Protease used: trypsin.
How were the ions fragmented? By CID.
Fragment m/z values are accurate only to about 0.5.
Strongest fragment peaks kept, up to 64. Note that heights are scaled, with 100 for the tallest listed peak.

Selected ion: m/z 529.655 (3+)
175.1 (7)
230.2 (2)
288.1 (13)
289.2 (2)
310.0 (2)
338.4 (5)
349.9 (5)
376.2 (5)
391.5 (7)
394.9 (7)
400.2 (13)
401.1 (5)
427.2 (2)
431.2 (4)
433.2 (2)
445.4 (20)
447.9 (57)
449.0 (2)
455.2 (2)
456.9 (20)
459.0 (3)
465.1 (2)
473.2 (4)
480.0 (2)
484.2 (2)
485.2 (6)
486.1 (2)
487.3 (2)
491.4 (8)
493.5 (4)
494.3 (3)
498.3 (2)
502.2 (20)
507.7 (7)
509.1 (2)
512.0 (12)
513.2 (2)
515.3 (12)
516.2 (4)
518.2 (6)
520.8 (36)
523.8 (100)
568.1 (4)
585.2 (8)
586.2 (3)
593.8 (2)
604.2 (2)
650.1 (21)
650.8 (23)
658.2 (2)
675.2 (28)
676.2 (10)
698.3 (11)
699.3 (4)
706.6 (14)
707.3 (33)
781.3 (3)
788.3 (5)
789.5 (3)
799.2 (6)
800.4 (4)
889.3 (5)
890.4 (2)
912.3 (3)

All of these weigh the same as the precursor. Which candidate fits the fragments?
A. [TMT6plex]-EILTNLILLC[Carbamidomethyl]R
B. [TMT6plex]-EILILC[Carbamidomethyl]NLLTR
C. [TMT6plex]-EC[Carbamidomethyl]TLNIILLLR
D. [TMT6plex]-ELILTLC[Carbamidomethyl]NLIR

Answer: D

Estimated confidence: high
Fragment annotation:
y1	175.1
y2	288.1
y4	515.3
y5	675.2
y6	788.3
y7	889.3
y7(2+)	445.4
y8(2+)	502.2
b3	585.2
b4	698.3
b5	799.2
b5(2+)	400.2
b6	912.3
b6(2+)	456.9
b8(2+)	593.8
b9(2+)	650.8
b10(2+)	707.3
b6-H2O(2+)	447.9
precursor-H2O(3+)	523.8
y4+i	516.2
b3+i	586.2
y5+i	676.2
b4+i	699.3
y6+i	789.5
b5+i	800.4
y7+i	890.4